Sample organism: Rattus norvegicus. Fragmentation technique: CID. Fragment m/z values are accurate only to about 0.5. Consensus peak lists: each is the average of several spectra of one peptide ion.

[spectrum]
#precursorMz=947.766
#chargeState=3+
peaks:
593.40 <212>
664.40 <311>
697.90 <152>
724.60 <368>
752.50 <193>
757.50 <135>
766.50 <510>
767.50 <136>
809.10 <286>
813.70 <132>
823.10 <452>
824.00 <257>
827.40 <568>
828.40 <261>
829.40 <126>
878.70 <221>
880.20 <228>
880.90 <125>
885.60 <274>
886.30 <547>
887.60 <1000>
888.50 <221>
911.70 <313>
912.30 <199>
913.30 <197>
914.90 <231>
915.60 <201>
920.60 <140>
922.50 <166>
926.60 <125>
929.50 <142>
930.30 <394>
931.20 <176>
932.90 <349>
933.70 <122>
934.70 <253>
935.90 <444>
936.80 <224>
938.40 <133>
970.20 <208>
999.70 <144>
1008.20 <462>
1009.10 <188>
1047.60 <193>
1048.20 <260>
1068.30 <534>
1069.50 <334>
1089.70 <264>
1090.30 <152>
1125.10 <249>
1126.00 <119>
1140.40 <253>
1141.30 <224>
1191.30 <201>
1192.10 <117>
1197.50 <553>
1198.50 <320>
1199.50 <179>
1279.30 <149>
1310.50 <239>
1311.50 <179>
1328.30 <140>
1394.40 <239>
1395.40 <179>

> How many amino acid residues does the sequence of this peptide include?
It contains 23 residues.

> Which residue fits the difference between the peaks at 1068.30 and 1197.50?
Gap 129.20: glutamate (E), residue mass 129.04.

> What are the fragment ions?
593.40,y5
664.40,y6 +A
827.40,y7 +Y
1068.30,y9 +LQ
1197.50,y10 +E
1310.50,y11 +L
724.60,y12^2+ +H
914.90,y15^2+ +HED
1047.60,y17^2+ +HQ
1140.40,y18^2+ +W
1191.30,y19^2+ +T
1328.30,y21^2+ +NC(cam)
1394.40,b11
697.90,b11^2+
766.50,b12^2+ +H
823.10,b13^2+ +L
887.60,b14^2+ +E
1008.20,b16^2+ +LQ
1089.70,b17^2+ +Y
1125.10,b18^2+ +A
938.40,y8-17
828.40,y7 isotope
1069.50,y9 isotope
1198.50,y10 isotope
1311.50,y11 isotope
1395.40,b11 isotope

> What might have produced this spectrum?
1. SVNC(cam)TWHQHEDHLELQYASTVMR: 99%